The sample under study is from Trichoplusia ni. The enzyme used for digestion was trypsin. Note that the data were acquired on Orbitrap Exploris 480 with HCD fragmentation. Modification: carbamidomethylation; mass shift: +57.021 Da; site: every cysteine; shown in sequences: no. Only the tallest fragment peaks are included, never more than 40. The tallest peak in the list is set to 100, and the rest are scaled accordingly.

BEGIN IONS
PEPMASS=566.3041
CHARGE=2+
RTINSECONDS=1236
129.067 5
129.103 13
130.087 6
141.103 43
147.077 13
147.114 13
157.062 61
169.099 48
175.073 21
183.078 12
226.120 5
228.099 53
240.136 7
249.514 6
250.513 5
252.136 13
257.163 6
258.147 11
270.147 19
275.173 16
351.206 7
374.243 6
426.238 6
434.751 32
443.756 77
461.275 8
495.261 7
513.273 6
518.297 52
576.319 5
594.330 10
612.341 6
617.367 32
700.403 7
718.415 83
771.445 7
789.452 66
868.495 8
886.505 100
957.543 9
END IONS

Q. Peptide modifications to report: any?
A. No modification to report.

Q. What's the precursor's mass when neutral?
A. Multiplying (m/z − 1.00728) by 2 gives a neutral mass of 1130.594 Da.

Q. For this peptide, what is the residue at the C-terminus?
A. That is lysine (K).

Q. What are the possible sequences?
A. {"SSAPATVGSVQK": "secure"}

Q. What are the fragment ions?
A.
y1: 147.11
y2: 275.17
y3: 374.24
y4: 461.28
y5: 518.30
y6: 617.37
y7: 718.42
y8: 789.45
y9: 886.51
y9++: 443.76
y10: 957.54
b2: 175.07
y1-H2O: 129.10
y1-NH3: 130.09
y2-H2O: 257.16
y2-NH3: 258.15
y7-H2O: 700.40
y8-H2O: 771.45
y9-H2O: 868.50
y9-H2O++: 434.75
b2-H2O: 157.06
b3-H2O: 228.10
a2: 147.08
internal AP-CO: 141.10
internal AP: 169.10
internal APA: 240.14
internal PAT-H2O: 252.14
internal PAT: 270.15
internal PATVG: 426.24
internal PATVGS: 513.27

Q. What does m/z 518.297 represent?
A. Ion y5 is the peak at m/z 518.297: the last 5 residues (GSVQK), charge 1+.

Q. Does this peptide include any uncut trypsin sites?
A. Zero missed sites.

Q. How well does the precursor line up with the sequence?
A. Taking 566.3039 as the calculated m/z, the error equals +0.4 ppm.